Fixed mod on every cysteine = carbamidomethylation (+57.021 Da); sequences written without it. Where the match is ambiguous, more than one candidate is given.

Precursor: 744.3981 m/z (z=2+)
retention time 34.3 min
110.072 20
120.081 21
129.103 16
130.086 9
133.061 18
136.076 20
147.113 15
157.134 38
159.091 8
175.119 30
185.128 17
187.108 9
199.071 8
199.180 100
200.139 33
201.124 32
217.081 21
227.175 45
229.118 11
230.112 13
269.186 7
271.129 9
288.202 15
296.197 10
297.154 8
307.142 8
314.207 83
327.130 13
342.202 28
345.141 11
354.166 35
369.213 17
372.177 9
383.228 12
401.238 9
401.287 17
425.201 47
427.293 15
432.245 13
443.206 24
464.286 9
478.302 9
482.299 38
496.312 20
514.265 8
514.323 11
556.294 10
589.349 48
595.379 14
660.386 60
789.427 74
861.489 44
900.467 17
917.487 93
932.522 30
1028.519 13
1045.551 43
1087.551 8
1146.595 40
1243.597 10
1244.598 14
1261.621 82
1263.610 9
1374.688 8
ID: LLDTQQEAGMLLR (firm)
Elemental formula: C63H110N18O21S
Calculated monoisotopic mass: 1486.7814 Da
Intensity explained: 58%
Bonds covered: 10 of 12
Species: Homo sapiens
Neutral mass: 1486.782 Da
Stretches of unproven order: G9-M10
Annotation: 175.12: y1, 288.20: y2, 401.29: y3, 589.35: y5, 660.39: y6, 789.43: y7, 917.49: y8, 1045.55: y9, 1146.60: y10, 1261.62: y11, 227.18: b2, 342.20: b3, 900.47: y8-NH3, 1028.52: y9-NH3, 1244.60: y11-NH3, 199.18: a2, 314.21: a3, 199.07: int DT-H2O, 201.12: int LD-CO, 217.08: int DT, 229.12: int LD, 230.11: int TQ, 327.13: int DTQ-H2O, 345.14: int DTQ

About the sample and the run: The specimen is from Homo sapiens. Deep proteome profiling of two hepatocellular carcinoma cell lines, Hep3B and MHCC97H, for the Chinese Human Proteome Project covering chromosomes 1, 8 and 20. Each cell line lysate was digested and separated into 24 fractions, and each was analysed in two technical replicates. The experiment used HCD for fragmentation.